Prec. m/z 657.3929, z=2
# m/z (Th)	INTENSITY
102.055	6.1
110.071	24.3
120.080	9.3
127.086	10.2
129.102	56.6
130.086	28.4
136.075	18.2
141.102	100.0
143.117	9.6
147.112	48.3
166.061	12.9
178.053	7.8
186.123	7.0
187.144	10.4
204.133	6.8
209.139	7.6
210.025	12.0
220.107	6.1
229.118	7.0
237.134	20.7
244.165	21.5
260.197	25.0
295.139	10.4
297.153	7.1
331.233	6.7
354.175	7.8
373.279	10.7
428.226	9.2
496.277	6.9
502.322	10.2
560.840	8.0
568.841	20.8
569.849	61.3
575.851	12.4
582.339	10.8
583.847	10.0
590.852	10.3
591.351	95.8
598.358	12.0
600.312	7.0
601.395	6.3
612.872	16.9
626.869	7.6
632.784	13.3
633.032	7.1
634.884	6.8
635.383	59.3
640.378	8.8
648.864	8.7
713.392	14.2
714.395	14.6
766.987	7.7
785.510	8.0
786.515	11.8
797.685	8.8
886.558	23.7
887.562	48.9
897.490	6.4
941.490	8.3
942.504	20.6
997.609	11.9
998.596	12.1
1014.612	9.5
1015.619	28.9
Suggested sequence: (cam)-VDRTVDVVLLK (moderate) / VD(cam)RTVDVVLLK (very weak)
The site of the modification is ambiguous.
Peak assignments, taking the likeliest candidate: 129.102 = a1 | 130.086 = y1-17 | 147.112 = y1 | 260.197 = y2 | 373.279 = y3 | 428.226 = b3 | 785.510 = y7 | 886.558 = y8

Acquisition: In terms of species, the sample is from Mus musculus. Experimental condition: material: keratinocytes; genotype: Cre-inducible TurboID-MAP3K1 transgenic. The peptides come from proteins digested with trypsin. Instrument and fragmentation method: Orbitrap Eclipse, HCD.